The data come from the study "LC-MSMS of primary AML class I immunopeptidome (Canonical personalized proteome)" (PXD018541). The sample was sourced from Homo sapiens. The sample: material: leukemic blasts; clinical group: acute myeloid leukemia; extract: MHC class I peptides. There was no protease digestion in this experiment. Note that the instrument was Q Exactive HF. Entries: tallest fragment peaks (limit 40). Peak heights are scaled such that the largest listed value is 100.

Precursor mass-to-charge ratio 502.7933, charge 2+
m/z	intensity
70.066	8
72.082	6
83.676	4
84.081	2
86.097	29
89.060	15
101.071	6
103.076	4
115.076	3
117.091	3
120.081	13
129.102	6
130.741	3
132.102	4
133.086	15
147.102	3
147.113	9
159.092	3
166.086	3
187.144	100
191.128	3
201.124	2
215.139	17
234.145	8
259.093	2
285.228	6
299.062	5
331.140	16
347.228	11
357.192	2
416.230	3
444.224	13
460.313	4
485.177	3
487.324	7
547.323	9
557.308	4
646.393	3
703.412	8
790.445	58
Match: TLSGWILSK
Conf.: firm
Alternative assignments: -
Modifications: none
Calculated mass: 1003.5702 Da
Bonds covered: 7 of 8
Source protein: Calnexin (CANX, P27824)
Protein's organism: Homo sapiens
Stretches of unproven order: T1-L2
Assigned peaks:
K-NH3 immonium	84.081
L/I immonium	86.097
y1-H2O	129.102
y1	147.113
W immonium	159.092
a2	187.144
int. LS	201.124
b2	215.139
y2	234.145
int. SGW	331.140
y3	347.228
int. GWI	357.192
int. LSGW	444.224
y4	460.313
y5	646.393
y6	703.412
y7	790.445